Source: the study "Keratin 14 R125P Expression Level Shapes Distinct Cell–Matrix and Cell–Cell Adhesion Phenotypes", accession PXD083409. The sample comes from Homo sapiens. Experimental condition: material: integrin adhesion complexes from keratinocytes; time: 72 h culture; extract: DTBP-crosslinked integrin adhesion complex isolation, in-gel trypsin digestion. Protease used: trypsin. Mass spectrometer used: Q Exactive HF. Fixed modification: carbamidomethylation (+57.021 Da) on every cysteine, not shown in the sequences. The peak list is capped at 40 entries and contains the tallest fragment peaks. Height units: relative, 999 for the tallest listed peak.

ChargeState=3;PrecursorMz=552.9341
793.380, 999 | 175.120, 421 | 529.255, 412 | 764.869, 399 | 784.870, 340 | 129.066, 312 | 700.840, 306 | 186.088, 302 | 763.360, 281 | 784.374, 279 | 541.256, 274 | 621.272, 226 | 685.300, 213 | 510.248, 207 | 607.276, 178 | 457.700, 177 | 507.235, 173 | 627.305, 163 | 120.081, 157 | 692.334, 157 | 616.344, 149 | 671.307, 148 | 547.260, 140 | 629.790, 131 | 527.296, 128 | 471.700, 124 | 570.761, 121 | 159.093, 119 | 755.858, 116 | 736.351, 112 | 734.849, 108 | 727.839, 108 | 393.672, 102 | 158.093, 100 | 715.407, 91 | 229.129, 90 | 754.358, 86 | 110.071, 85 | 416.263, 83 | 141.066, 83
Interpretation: no reliable match
Neutral mass: 1655.780 Da